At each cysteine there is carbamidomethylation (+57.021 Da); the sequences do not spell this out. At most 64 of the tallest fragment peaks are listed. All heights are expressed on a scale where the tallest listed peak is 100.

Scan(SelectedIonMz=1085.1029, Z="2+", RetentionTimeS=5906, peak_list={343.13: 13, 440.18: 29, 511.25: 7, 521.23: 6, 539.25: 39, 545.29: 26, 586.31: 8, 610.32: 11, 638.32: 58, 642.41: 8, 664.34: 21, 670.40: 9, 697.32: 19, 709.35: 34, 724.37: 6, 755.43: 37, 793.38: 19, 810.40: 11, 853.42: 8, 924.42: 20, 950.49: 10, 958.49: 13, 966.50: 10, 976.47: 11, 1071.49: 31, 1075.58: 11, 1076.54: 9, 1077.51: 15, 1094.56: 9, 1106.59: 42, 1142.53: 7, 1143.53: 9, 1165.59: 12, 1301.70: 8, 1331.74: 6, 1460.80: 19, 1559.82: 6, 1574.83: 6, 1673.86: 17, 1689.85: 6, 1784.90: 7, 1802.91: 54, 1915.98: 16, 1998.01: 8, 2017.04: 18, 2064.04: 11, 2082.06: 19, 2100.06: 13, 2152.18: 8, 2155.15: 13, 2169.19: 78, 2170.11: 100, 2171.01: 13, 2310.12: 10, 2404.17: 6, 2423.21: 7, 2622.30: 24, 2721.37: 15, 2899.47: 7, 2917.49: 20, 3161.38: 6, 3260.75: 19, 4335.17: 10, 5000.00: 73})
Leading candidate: LIGLCLLQNELFPLPLCR (60%); alternatively anything else (40%)
Ions assigned: 545.29 [y(4)] | 755.43 [y(6)] | 670.40 [b(6)] | 2169.19 [p]

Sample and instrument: In terms of species, the sample is from Adineta vaga. The proteins underwent trypsin digestion. Data acquired on timsTOF Pro.